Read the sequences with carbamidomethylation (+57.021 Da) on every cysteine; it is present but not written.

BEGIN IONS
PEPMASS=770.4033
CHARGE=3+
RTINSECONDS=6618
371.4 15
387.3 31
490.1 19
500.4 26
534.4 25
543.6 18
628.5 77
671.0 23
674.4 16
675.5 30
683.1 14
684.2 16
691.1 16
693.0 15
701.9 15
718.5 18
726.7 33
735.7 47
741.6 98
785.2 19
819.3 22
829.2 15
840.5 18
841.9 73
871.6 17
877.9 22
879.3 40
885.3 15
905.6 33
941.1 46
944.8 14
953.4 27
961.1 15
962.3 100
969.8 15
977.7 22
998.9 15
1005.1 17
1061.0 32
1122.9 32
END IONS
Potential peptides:
1. TSLQELGEPQKEEVLQIPDR (probable)
Matched intensity: 55%; Cleavages seen: 8 of 19; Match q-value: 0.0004; Protein: Microtubule associated protein 1A (MAP1A, A0A3Q1M9Z4); Location: 1355-1374; Protein's organism: Bos taurus; Observed mass: 2308.188 Da; Stretches of unproven order: T1-S2, L3-E8, P9-E12, P18-R20
Peak labels: y6++ at 371.4, y3 at 387.3, y4 at 500.4, y5 at 628.5, b12++ at 671.0, y12++ at 726.7, b13++ at 735.7, y6 at 741.6, b14++ at 785.2, y7 or b8-H2O at 840.5, b15++ at 841.9, b16++ at 905.6, b17++ at 962.3, y8 at 969.8, y18++ at 1061.0

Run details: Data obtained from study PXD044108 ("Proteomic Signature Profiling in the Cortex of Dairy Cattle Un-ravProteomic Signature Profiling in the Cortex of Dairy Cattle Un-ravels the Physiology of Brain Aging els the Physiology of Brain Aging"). Taxon: Bos taurus. Sample details: material: brain cortex; health: healthy; treatment: adult (7-12 years). Protease used: trypsin. These are CID spectra acquired on LTQ Orbitrap. Fragment masses are of low resolution, good to about 0.5 m/z.